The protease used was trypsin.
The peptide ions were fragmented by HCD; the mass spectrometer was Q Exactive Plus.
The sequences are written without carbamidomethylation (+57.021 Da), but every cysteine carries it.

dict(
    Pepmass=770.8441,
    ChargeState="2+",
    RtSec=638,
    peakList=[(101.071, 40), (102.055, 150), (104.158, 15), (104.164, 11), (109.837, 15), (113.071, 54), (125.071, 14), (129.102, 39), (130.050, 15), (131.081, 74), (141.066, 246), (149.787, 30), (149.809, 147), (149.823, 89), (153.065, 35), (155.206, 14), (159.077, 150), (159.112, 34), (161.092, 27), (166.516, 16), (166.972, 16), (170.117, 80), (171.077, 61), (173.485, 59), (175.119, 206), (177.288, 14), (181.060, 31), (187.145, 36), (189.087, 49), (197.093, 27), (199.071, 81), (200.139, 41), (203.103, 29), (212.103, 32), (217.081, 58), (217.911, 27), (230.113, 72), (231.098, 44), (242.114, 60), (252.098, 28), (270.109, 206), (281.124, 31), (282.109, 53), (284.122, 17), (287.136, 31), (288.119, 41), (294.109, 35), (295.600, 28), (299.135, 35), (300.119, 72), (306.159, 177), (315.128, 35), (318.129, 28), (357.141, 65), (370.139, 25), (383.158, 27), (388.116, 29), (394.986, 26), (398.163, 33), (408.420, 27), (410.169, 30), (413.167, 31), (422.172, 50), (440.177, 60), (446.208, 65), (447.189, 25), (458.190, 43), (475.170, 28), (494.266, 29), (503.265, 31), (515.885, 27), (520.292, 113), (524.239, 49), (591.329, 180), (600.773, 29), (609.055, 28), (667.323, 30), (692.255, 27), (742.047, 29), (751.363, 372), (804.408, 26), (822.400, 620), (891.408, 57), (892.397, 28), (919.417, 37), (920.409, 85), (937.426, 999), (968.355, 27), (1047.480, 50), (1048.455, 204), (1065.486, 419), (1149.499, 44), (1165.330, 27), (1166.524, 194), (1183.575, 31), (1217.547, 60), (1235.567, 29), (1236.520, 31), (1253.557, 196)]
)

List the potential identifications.
- GTESTQDACAK(+86.04)MR, probability 90%

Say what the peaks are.
175.119 = y1 | 306.159 = y2 | 520.292 = y3 | 591.329 = y4 | 751.363 = y5 | 822.400 = y6 | 937.426 = y7 | 1065.486 = y8 | 1166.524 = y9 | 1253.557 = y10 | 159.077 = b2 | 288.119 = b3 | 503.265 = y3-17 | 919.417 = y7-18 | 920.409 = y7-17 | 1047.480 = y8-18 | 1048.455 = y8-17 | 524.239 = y8-18^2 | 1149.499 = y9-17 | 1235.567 = y10-18 | 1236.520 = y10-17 | 141.066 = b2-18 | 270.109 = b3-18 | 357.141 = b4-18 | 458.190 = b5-18 | 131.081 = a2 | 161.092 = int ST-28 | 171.077 = int ST-18 | 189.087 = int ST | 199.071 = int ES-18 | 203.103 = int TE-28 | 212.103 = int TQ-18 | 217.081 = int ES | 230.113 = int TQ | 231.098 = int TE | 300.119 = int TES-18 | 315.128 = int QDA | 318.129 = int TES | 446.208 = int CAK(+86.04) | 101.071 = Q immonium | 102.055 = E immonium

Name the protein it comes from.
Ankyrin repeat and SAM domain-containing protein 1A (Anks1a, P59672), residues 973 to 985 (not unique: other genes encoding it, 3).